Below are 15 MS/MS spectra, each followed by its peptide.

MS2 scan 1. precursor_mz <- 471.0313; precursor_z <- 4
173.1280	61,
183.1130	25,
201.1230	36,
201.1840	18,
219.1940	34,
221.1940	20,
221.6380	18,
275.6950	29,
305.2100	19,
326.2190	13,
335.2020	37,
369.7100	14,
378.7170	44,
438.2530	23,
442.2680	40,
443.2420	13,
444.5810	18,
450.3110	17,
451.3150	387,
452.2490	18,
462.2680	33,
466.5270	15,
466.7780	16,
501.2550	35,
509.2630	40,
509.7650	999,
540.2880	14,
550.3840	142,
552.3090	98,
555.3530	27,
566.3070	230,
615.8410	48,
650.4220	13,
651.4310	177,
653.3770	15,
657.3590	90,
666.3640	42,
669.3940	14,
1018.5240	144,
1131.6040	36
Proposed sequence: (+304.21)-HLNSFDIVTVK(+304.21) - high, 99%
Matched peaks: [(173.1280, "VT-CO internal"), (183.1130, "VT-H2O internal"), (201.1230, "VT internal"), (221.6380, "b1++"), (275.6950, "y2++"), (305.2100, "tag ion"), (326.2190, "y3++"), (335.2020, "b3++"), (369.7100, "b4-H2O++"), (378.7170, "b4++"), (442.2680, "b1"), (443.2420, "b5-H2O++"), (451.3150, "y1"), (452.2490, "b5++"), (466.5270, "prec-H2O++++"), (466.7780, "prec-NH3++++"), (501.2550, "b6-NH3++"), (509.7650, "b6++"), (550.3840, "y2"), (555.3530, "b2"), (566.3070, "b7++"), (615.8410, "b8++"), (651.4310, "y3"), (657.3590, "b9-H2O++"), (666.3640, "b9++"), (669.3940, "b3"), (1018.5240, "b6"), (1131.6040, "b7")]

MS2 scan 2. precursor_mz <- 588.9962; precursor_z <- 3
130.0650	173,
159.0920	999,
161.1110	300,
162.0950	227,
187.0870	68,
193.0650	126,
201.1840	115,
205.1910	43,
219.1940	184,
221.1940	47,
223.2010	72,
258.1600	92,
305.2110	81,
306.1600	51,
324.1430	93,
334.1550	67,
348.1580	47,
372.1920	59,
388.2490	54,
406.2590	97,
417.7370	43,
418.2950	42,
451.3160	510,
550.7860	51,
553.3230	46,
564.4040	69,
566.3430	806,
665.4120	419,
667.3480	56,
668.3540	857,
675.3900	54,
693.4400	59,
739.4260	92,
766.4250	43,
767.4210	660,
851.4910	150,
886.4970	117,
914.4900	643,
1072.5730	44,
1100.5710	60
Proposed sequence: (+304.21)-TFDVFWVDK(+304.21) - high, 99%
Matched peaks: [(159.0920, "imm W"), (305.2110, "tag ion"), (306.1600, "FW-CO internal"), (334.1550, "FW internal"), (406.2590, "b1"), (417.7370, "y4-NH3++"), (451.3160, "y1"), (553.3230, "b2"), (566.3430, "y2"), (665.4120, "y3"), (668.3540, "b3"), (739.4260, "a4"), (767.4210, "b4"), (851.4910, "y4"), (886.4970, "a5"), (914.4900, "b5"), (1072.5730, "a6"), (1100.5710, "b6")]

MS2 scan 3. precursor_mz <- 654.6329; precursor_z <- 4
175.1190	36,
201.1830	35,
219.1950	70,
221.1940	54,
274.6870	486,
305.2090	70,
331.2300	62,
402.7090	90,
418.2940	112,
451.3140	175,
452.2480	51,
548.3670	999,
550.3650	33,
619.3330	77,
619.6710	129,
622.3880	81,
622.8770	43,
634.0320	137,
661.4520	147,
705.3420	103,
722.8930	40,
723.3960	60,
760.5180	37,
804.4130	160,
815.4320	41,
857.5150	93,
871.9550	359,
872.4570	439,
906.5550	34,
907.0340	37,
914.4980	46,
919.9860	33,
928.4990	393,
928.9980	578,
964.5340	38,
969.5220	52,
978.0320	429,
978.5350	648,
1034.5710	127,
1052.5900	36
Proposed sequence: (+304.21)-NGDNVVGLTRNPSNLVIPK(+304.21) - fairly high, 90%
Matched peaks: [(274.6870, "y2++"), (305.2090, "tag ion"), (331.2300, "y3++"), (451.3140, "y1"), (548.3670, "y2"), (661.4520, "y3"), (705.3420, "b4"), (722.8930, "b11++"), (723.3960, "b11++ M+1"), (760.5180, "y4"), (804.4130, "b5"), (871.9550, "b14++"), (872.4570, "b14++ M+1"), (906.5550, "y14++"), (919.9860, "b15-NH3++"), (928.4990, "b15++"), (928.9980, "b15++ M+1"), (969.5220, "b16-NH3++"), (978.0320, "b16++"), (978.5350, "b16++ M+1"), (1034.5710, "b17++")]

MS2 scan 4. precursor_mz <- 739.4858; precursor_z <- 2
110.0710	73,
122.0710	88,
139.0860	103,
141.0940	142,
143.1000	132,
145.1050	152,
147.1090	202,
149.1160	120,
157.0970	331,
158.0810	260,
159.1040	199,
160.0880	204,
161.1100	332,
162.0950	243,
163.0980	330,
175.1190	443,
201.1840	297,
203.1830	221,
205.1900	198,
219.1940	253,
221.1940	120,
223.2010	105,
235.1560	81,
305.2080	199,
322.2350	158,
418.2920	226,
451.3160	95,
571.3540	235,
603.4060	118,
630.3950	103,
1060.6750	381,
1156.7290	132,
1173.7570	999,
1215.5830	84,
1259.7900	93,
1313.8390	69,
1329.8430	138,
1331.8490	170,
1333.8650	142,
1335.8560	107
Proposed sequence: (+304.21)-LGK(+304.21)PSLVR - fairly high, 90%
Matched peaks: [(175.1190, "y1"), (418.2920, "b1"), (571.3540, "y5"), (1060.6750, "y7")]

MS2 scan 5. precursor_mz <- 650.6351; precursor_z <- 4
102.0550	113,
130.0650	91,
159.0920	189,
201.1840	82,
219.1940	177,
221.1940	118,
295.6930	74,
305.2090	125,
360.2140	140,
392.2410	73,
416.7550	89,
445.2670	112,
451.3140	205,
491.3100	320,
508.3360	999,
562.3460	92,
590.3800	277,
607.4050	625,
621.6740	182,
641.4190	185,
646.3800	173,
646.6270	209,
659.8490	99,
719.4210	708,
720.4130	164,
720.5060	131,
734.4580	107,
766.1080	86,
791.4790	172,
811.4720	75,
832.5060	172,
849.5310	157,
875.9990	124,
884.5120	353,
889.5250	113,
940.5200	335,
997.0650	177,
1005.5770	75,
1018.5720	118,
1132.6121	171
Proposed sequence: (+304.21)-SVVELGENWK(+304.21)ELVGK(+304.21) - high, 99%
Matched peaks: [(102.0550, "imm E"), (159.0920, "imm W"), (295.6930, "y3-NH3++"), (305.2090, "tag ion"), (392.2410, "b1"), (416.7550, "y5-NH3++"), (451.3140, "y1"), (491.3100, "b2"), (508.3360, "y2"), (562.3460, "K(+304.21)E internal"), (590.3800, "b3"), (607.4050, "y3"), (641.4190, "y6++"), (646.3800, "prec-NH3++++"), (646.6270, "prec-NH3++++ M+1"), (719.4210, "b4"), (734.4580, "y7++"), (791.4790, "y8++"), (832.5060, "b5"), (849.5310, "y5"), (875.9990, "b10++"), (884.5120, "y10++"), (889.5250, "b6"), (940.5200, "b11++"), (997.0650, "b12++"), (1005.5770, "y12++"), (1018.5720, "b7"), (1132.6121, "b8")]

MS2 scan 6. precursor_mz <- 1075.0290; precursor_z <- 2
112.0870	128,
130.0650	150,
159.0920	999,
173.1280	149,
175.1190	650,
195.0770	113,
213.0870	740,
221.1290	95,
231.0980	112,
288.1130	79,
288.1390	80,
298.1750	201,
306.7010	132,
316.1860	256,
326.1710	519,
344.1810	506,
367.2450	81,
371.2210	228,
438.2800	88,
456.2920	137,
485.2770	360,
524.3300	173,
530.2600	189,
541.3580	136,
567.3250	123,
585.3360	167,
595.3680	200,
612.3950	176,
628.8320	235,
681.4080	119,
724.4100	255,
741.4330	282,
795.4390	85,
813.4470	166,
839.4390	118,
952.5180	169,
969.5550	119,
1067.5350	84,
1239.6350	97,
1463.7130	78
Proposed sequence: (+42.01)-TSLWTFDTADLDEAPIRR - high, 99%
Matched peaks: [(112.0870, "imm R-NH3"), (159.0920, "imm W"), (175.1190, "y1"), (213.0870, "b2-H2O"), (231.0980, "b2"), (316.1860, "a3"), (326.1710, "b3-H2O"), (344.1810, "b3"), (367.2450, "PIR internal"), (438.2800, "APIR internal"), (524.3300, "y4-NH3"), (530.2600, "b4"), (541.3580, "y4"), (595.3680, "y5-NH3"), (612.3950, "y5"), (628.8320, "y11++"), (724.4100, "y6-NH3"), (741.4330, "y6"), (839.4390, "y7-NH3"), (952.5180, "y8-NH3"), (969.5550, "y8"), (1067.5350, "y9-NH3"), (1239.6350, "y11-NH3")]

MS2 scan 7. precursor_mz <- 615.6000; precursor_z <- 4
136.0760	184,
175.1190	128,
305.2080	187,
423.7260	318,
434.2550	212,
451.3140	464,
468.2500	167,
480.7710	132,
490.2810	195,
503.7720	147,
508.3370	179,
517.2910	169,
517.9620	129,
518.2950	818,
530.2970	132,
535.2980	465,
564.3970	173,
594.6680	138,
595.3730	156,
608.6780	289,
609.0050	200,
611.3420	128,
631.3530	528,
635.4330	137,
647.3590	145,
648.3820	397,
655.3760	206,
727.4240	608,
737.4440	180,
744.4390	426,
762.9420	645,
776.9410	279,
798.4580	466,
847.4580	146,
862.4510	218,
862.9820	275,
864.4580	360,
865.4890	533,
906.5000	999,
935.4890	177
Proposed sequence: (+304.21)-ETISEAANK(+304.21)YLTVQQR - high, 99%
Matched peaks: [(136.0760, "imm Y"), (175.1190, "y1"), (434.2550, "b1"), (517.2910, "b2-H2O"), (530.2970, "y4"), (535.2980, "b2"), (611.3420, "prec-NH3++++"), (631.3530, "y5"), (648.3820, "b3"), (727.4240, "y9++"), (744.4390, "y6"), (762.9420, "y10++"), (776.9410, "b9++"), (798.4580, "y11++"), (862.9820, "y12++"), (864.4580, "b5"), (906.5000, "y13++"), (935.4890, "b6")]

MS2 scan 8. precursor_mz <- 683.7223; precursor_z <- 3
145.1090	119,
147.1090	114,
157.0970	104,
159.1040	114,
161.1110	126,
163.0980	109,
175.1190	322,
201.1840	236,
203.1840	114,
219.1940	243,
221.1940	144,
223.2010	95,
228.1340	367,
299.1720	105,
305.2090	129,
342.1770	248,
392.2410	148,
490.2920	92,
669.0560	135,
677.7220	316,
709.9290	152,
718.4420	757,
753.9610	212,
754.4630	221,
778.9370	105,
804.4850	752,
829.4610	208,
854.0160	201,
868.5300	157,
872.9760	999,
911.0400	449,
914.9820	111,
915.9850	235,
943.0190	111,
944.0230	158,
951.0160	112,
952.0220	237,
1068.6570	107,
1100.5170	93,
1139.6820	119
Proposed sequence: (+304.21)-STTGSATASIFNK(+304.21)R - fairly high, 90%
Matched peaks: [(175.1190, "y1"), (392.2410, "b1"), (677.7220, "prec-H2O+++"), (778.9370, "y12++"), (829.4610, "y13++"), (868.5300, "y4"), (1139.6820, "y7")]

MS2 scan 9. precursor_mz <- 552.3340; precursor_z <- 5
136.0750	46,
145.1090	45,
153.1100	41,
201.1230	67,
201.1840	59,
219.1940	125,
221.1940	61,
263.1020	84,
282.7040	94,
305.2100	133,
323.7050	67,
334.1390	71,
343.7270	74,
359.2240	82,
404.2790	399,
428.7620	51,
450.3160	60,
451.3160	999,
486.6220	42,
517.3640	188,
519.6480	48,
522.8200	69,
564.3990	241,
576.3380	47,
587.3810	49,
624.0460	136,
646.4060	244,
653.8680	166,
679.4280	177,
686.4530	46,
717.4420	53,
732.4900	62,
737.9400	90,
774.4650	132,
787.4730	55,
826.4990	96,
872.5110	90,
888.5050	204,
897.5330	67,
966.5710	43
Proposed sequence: (+304.21)-VLEAGNPGK(+304.21)VSTVAFDIK(+304.21) - high, 99%
Matched peaks: [(201.1230, "TV internal"), (263.1020, "FD internal"), (282.7040, "y2++"), (305.2100, "tag ion"), (334.1390, "AFD internal"), (404.2790, "b1"), (451.3160, "y1"), (517.3640, "b2"), (564.3990, "y2"), (587.3810, "PGK(+304.21) internal"), (624.0460, "y12+++"), (646.4060, "b3"), (679.4280, "y3"), (686.4530, "PGK(+304.21)V internal"), (717.4420, "b4"), (737.9400, "b9++"), (774.4650, "b5"), (787.4730, "b10++"), (826.4990, "y4"), (872.5110, "b12-H2O++"), (888.5050, "b6"), (897.5330, "y5"), (966.5710, "b14++")]

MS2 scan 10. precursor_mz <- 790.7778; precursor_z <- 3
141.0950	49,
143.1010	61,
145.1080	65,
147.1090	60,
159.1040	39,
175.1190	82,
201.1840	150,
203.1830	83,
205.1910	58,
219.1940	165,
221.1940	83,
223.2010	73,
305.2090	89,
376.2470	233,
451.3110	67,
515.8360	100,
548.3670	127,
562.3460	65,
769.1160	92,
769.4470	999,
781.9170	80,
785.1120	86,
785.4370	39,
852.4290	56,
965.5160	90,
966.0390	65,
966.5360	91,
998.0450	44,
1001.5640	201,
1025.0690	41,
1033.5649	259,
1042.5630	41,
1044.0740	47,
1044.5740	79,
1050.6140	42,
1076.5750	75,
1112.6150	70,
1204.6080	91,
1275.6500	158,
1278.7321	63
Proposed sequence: (+304.21)-ASSTSNLIM(+15.99)DNVRIPK(+304.21) - fairly high, 90%
Matched peaks: [(305.2090, "tag ion"), (376.2470, "b1"), (451.3110, "y1"), (515.8360, "y6++"), (548.3670, "y2"), (769.4470, "prec-CH4SO+++"), (785.1120, "prec-NH3+++"), (852.4290, "b6"), (965.5160, "b7"), (966.0390, "y15-CH4SO++"), (966.5360, "y15-CH4SO++ M+1"), (998.0450, "y15++")]

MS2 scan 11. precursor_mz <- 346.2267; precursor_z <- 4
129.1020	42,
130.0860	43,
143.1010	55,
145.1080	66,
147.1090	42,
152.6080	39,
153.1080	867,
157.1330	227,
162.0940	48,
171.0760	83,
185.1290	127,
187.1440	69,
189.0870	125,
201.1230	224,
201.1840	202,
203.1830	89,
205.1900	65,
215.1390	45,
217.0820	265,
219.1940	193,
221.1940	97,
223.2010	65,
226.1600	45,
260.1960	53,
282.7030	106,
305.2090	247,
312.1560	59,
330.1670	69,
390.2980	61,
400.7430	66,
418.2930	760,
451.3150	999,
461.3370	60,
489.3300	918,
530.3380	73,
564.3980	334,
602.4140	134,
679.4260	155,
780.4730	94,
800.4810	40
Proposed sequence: (+304.21)-LALTDLK(+304.21) - high, 98%
Matched peaks: [(157.1330, "AL-CO internal"), (185.1290, "AL internal"), (187.1440, "LT-CO internal"), (189.0870, "TD-CO internal"), (215.1390, "LT internal"), (217.0820, "TD internal"), (226.1600, "y1++"), (282.7030, "y2++"), (305.2090, "tag ion"), (390.2980, "a1"), (418.2930, "b1"), (451.3150, "y1"), (461.3370, "a2"), (489.3300, "b2"), (564.3980, "y2"), (602.4140, "b3"), (679.4260, "y3"), (780.4730, "y4"), (800.4810, "b5-H2O")]

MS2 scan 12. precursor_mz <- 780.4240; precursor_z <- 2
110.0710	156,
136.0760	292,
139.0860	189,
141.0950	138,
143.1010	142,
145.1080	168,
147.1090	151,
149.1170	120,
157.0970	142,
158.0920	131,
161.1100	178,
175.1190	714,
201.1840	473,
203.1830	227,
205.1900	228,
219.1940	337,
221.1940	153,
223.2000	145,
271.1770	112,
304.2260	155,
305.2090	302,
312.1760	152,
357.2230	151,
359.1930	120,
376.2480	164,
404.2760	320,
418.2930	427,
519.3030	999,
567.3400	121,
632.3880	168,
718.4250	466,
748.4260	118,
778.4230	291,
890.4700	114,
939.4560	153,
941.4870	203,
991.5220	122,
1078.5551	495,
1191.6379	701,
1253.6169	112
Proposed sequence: (+304.21)-LSTGDYIM(+15.99)ALR - fairly high, 90%
Matched peaks: [(136.0760, "imm Y"), (158.0920, "y1-NH3"), (175.1190, "y1"), (271.1770, "y2-NH3"), (418.2930, "b1"), (718.4250, "y6-CH4SO"), (748.4260, "prec-CH4SO++"), (778.4230, "b5"), (890.4700, "y8-CH4SO"), (941.4870, "b6"), (991.5220, "y9-CH4SO"), (1078.5551, "y10-CH4SO")]

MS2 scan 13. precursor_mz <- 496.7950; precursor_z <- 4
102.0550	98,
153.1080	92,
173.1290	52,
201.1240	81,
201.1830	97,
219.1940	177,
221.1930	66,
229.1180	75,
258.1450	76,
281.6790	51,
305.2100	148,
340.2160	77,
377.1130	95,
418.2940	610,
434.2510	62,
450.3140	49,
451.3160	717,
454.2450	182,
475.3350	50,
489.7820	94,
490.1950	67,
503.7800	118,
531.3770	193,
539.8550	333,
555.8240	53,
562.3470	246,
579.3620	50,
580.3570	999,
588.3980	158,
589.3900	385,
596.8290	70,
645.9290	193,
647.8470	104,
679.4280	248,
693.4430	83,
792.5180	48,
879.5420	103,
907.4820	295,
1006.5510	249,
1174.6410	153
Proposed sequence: (+304.21)-ILGM(+15.99)GDVVSLVEK(+304.21) - high, 99%
Matched peaks: [(102.0550, "imm E"), (173.1290, "SL-CO internal"), (201.1240, "SL internal"), (229.1180, "VE internal"), (281.6790, "y2-H2O++"), (305.2100, "tag ion"), (340.2160, "y3++"), (377.1130, "GM(+15.99)GD internal"), (418.2940, "b1"), (451.3160, "y1"), (531.3770, "b2"), (562.3470, "y2-H2O"), (580.3570, "y2"), (588.3980, "b3"), (679.4280, "y3"), (792.5180, "y4"), (879.5420, "y5"), (907.4820, "b6"), (1006.5510, "b7"), (1174.6410, "b9-H2O")]

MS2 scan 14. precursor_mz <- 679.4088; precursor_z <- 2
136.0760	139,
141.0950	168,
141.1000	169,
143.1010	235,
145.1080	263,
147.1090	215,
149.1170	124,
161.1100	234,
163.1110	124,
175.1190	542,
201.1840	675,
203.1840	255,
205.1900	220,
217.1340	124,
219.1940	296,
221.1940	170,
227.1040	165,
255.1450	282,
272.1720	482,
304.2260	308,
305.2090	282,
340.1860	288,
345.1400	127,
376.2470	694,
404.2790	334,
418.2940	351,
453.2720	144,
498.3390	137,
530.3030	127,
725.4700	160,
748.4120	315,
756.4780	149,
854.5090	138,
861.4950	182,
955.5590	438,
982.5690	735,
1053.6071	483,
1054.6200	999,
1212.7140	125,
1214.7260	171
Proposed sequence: (+304.21)-APELLLGANR - fairly high, 90%
Matched peaks: [(175.1190, "y1"), (376.2470, "b1"), (530.3030, "y5"), (756.4780, "y7"), (982.5690, "y9")]

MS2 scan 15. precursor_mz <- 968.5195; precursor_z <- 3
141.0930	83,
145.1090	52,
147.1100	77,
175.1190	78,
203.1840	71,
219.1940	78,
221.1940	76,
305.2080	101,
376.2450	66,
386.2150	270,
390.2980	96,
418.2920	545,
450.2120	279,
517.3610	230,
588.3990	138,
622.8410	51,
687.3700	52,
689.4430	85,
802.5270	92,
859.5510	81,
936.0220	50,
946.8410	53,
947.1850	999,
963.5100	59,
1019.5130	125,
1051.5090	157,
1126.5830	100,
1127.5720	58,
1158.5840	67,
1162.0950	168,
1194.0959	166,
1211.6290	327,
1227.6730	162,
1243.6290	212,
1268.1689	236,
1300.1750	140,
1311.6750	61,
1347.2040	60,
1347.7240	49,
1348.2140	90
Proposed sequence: (+304.21)-IVATIGPTSEQEEPLRLVTDAGM(+15.99)R - fairly high, 90%
Matched peaks: [(175.1190, "y1"), (386.2150, "y4-CH4SO"), (390.2980, "a1"), (418.2920, "b1"), (450.2120, "y4"), (517.3610, "b2"), (588.3990, "b3"), (622.8410, "y11++"), (687.3700, "y12++"), (689.4430, "b4"), (802.5270, "b5"), (859.5510, "b6"), (947.1850, "prec-CH4SO+++"), (1019.5130, "y19-CH4SO++"), (1051.5090, "y19++"), (1126.5830, "y21-CH4SO++"), (1158.5840, "y21++"), (1162.0950, "y22-CH4SO++"), (1194.0959, "y22++"), (1211.6290, "y23-CH4SO++"), (1227.6730, "b20++"), (1243.6290, "y23++")]

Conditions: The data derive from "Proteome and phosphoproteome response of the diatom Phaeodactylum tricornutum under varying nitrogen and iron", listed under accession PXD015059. Sample organism: Phaeodactylum tricornutum. Protease for the digest: trypsin. Mass spectrometer used: LTQ Orbitrap Velos.